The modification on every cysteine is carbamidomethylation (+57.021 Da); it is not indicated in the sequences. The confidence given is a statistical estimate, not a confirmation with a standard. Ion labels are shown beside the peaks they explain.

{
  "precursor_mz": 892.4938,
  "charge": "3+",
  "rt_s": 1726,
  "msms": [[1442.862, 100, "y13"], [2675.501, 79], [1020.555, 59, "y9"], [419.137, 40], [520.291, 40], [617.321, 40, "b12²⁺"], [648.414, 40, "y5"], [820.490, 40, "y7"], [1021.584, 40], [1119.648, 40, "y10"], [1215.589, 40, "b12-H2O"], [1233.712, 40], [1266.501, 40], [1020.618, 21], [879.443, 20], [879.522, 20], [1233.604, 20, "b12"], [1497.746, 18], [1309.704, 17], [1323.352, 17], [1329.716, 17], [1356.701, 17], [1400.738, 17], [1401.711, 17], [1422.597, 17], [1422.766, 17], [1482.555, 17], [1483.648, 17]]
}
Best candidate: SIGIKDAEGNFTPILVAETAYPIKK - 60%

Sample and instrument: The proteins had been digested by trypsin. For these measurements the instrument was TripleTOF 6600+.